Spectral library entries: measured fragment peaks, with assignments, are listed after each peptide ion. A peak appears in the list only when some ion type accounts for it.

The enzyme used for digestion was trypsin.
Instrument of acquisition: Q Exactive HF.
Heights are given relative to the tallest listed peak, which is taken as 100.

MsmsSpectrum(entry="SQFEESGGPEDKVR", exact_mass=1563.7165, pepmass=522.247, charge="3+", masses=[1202.550, 1073.515, 944.482, 857.445, 800.422, 743.404, 517.310, 402.282, 372.204, 342.130, 315.166, 274.187, 216.097, 199.071, 175.119, 158.093, 120.081], heights=[12, 14, 38, 22, 19, 19, 19, 41, 12, 11, 23, 17, 41, 22, 60, 12, 100], ann=["y11", "y10", "y9", "y8", "y7", "y6", "y4", "y3", "y6++", "internal PED", "y5-NH3++", "y2", "b2", "b2-NH3", "y1", "y1-NH3", "immonium F"])
Match confidence: 0.99

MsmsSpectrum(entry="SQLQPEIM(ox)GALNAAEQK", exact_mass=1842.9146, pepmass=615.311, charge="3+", masses=[901.473, 773.415, 660.334, 643.305, 546.289, 487.224, 475.253, 457.242, 404.212, 386.204, 340.188, 329.181, 276.103, 275.172, 258.146, 257.161, 257.125, 242.150, 227.103, 216.098, 209.093, 205.065, 199.108, 199.071, 147.114, 130.087, 129.103, 129.066], heights=[15, 15, 16, 6, 9, 12, 5, 9, 7, 16, 16, 23, 8, 15, 16, 15, 9, 14, 28, 100, 5, 5, 18, 7, 9, 6, 17, 6], ann=["y9", "y7", "y6", "y6-NH3", "y5", "internal PEIM(ox)", "y4", "b4", "y3", "y3-H2O", "internal PEI", "b3", "internal M(ox)GA", "y2", "y2-NH3", "y2-H2O", "internal NAA", "internal QL", "internal PE", "b2", "internal PE-H2O", "internal M(ox)G", "internal PE-CO", "b2-NH3", "y1", "y1-NH3", "y1-H2O", "internal GA"])
Match confidence: 0.99

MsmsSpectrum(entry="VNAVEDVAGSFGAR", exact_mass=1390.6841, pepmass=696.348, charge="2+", masses=[1178.570, 1107.544, 1008.475, 879.432, 764.406, 665.338, 594.300, 285.156, 268.129, 246.155, 228.134, 214.119, 197.092, 186.123, 186.087, 175.119, 171.113, 158.092, 143.118, 120.081], heights=[17, 19, 54, 34, 38, 48, 35, 90, 6, 7, 6, 100, 20, 6, 14, 31, 29, 14, 21, 22], ann=["y12", "y11", "y10", "y9", "y8", "y7", "y6", "b3", "b3-NH3", "y2", "internal VAG", "b2", "b2-NH3", "a2", "internal NA", "y1", "internal AV", "y1-NH3", "internal AV-CO", "immonium F"])
Match confidence: 0.99

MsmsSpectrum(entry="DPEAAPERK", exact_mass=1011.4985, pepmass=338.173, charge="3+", masses=[671.380, 600.350, 529.309, 512.282, 432.257, 414.245, 383.204, 342.130, 303.214, 300.678, 298.140, 286.185, 265.158, 213.087, 195.077, 185.091, 147.112, 130.087, 129.103], heights=[12, 30, 100, 9, 38, 12, 8, 13, 29, 7, 20, 10, 26, 11, 8, 25, 7, 7, 21], ann=["y6", "y5", "y4", "y4-NH3", "y3", "y3-H2O", "internal PER", "b3", "y2", "y5++", "internal PEA", "y2-NH3", "y4++", "b2", "b2-H2O", "a2", "y1", "y1-NH3", "y1-H2O"])
Match confidence: 0.99

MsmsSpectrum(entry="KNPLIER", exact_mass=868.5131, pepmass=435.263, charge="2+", masses=[741.430, 627.383, 610.357, 530.332, 417.245, 324.228, 314.197, 304.162, 287.136, 226.119, 175.119, 158.092, 157.109], heights=[33, 100, 8, 17, 18, 8, 8, 9, 10, 26, 89, 16, 7], ann=["y6", "y5", "y5-NH3", "y4", "y3", "internal PLI", "y5++", "y2", "y2-NH3", "b2-NH3", "y1", "y1-NH3", "y1-H2O"])
Match confidence: 0.99